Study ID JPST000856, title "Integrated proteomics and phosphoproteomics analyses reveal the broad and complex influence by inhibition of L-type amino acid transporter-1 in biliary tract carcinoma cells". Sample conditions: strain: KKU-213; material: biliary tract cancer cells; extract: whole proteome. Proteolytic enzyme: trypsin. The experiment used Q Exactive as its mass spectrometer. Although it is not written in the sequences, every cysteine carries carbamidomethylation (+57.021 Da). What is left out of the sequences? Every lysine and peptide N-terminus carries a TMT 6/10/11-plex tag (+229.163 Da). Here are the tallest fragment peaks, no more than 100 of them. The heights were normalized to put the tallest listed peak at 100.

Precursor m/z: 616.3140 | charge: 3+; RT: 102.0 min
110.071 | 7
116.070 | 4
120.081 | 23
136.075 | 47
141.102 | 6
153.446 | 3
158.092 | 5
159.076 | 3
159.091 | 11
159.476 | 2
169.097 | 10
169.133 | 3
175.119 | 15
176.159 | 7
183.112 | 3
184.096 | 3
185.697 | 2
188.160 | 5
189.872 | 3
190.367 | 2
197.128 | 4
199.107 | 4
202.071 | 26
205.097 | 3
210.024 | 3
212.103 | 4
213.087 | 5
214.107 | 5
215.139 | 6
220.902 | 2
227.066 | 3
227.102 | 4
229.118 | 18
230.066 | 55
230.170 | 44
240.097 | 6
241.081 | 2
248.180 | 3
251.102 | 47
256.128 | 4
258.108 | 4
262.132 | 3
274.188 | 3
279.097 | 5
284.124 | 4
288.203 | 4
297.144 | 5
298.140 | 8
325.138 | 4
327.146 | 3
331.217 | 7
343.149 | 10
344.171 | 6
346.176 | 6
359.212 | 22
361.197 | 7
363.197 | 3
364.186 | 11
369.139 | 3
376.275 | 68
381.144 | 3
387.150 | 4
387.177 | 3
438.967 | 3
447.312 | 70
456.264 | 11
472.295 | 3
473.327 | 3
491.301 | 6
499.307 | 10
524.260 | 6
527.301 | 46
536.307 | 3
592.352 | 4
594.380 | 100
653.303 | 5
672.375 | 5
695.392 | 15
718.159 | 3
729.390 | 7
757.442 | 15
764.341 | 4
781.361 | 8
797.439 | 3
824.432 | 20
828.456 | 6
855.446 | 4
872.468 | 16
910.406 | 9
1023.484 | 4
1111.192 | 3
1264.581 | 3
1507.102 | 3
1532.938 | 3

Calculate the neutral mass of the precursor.
(m/z − 1.00728) × 3 = 1845.920 Da.

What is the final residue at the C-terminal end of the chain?
R (arginine).

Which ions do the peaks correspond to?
{"y1": 175.119, "y2": 361.197, "y3": 524.260, "y4": 653.303, "y5": 781.361, "y6": 910.406, "y7": 1023.484, "b1": 359.212, "b2": 456.264, "b3": 527.301, "b5": 695.392, "b6": 824.432, "y1-NH3": 158.092, "y2-NH3": 344.171, "y5-NH3": 764.341, "a1": 331.217, "a3": 499.307, "internal-PAE": 298.140, "internal-EQE-H2O": 369.139, "internal-EQE": 387.150, "imm(Y)": 136.075, "imm(W)": 159.091, "tag ion": 230.170}

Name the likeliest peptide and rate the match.
EPAPAEIEQEYWR [90%]